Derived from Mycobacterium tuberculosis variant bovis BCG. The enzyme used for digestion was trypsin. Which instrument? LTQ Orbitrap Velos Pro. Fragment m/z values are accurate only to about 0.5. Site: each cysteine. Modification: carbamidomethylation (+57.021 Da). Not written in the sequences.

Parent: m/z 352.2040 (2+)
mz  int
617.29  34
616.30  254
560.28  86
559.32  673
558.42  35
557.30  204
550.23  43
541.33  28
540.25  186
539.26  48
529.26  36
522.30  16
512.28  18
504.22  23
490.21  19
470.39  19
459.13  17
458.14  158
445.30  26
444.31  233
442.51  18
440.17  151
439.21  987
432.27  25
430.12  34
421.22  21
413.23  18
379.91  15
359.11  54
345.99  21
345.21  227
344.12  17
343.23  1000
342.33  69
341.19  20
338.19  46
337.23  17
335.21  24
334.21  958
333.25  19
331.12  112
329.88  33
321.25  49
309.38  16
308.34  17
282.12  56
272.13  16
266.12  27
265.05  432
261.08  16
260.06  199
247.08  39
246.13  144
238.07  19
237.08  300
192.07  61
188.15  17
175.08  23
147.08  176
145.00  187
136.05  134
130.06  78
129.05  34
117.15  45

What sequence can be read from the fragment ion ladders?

The 2+ precursor at m/z 352.2040 corresponds to a neutral mass of 702.393 Da.

y series, read from the C-terminus, starting from water plus a proton (19.018):
y1 147.08: +128.06 = K/Q
y2 246.13: +99.05 = V
y3 345.21: +99.08 = V
y4 444.31: +99.10 = V
y5 559.32: +115.01 = D
y6 616.30: +56.98 = G
How far from the last y ion to MH+? 87.10 = S

Here is the b series, read from the N-terminus and starting from a proton (1.007):
b2 145.00: +143.99 = possibly G + S (order not shown)
b3 260.06: +115.06 = D
b4 359.11: +99.05 = V
b5 458.14: +99.03 = V
b6 557.30: +99.16 = V
What remains between the final b ion and the whole peptide (MH+, less water)? 128.09 = K/Q

The spectrum matches SGDVVVK, whose calculated mass is 702.391 Da. Note that the steps do not separate K from Q.

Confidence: 0.99
Peaks accounted for: y1-H2O+ 129.05, y1-NH3+ 130.06, b2+ 145.00, y1+ 147.08, y2+ 246.13, b3+ 260.06, a4+ 331.12, prec-H2O++ 343.23, y3+ 345.21, b4+ 359.11, y4+ 444.31, y4+ 13C 445.30, b5+ 458.14, b5+ 13C 459.13, a6+ 529.26, b6-H2O+ 539.26, b6+ 557.30, b6+ 13C 558.42, y5+ 559.32, y5+ 13C 560.28, y6+ 616.30, y6+ 13C 617.29